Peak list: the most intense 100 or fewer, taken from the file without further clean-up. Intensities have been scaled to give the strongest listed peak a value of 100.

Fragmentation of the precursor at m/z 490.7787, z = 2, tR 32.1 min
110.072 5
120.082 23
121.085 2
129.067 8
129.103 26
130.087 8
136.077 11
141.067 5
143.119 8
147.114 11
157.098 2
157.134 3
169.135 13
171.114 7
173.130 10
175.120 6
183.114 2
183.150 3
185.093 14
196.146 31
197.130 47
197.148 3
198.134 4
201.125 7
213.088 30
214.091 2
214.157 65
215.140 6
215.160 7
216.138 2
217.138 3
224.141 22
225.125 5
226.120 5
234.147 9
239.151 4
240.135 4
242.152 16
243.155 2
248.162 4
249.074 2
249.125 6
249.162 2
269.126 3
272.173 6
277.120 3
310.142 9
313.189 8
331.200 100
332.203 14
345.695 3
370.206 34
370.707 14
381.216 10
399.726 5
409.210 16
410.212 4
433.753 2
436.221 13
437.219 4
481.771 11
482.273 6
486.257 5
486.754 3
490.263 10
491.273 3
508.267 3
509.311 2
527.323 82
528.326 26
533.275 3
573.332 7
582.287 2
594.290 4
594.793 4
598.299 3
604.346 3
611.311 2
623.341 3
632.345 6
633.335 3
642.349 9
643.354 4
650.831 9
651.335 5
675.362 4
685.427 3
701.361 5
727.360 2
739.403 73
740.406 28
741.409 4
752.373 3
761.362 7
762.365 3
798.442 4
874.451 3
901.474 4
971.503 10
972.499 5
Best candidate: QLPDPVPSK
Confidence: 99%
Modified residues: none
Elemental formula: C44H73N11O14
Calculated monoisotopic mass: 979.5338 Da
Precursor mass error: +9.2 ppm
Intensity explained: 70%
Bonds covered: 6 of 8
Fragment assignments:
129.103 → y(1)-H2O
130.087 → y(1)-NH3
147.114 → y(1)
157.098 → int. PS-CO
169.135 → int. PV-CO
185.093 → int. PS
197.130 → int. PV
198.134 → int. PV+i
213.088 → int. PD
214.091 → int. PD+i
214.157 → a(2)
215.160 → a(2)+i
216.138 → y(2)-H2O
224.141 → b(2)-H2O
225.125 → b(2)-NH3
234.147 → y(2)
242.152 → b(2)
243.155 → b(2)+i
310.142 → int. PDP
313.189 → y(3)-H2O
331.200 → y(3)
332.203 → y(3)+i
370.206 → y(7)²⁺
370.707 → y(7)²⁺+i
381.216 → int. PVPS
409.210 → int. PDPV
410.212 → int. PDPV+i
436.221 → b(4)-H2O
481.771 → precursor-H2O²⁺
482.273 → precursor-H2O²⁺+i
509.311 → y(5)-H2O
527.323 → y(5)
528.326 → y(5)+i
533.275 → b(5)-H2O
632.345 → b(6)-H2O
642.349 → y(6)
643.354 → y(6)+i
739.403 → y(7)
740.406 → y(7)+i
741.409 → y(7)+2i

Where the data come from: Organism(s): Homo sapiens. Tandem mass spectra were obtained by HCD.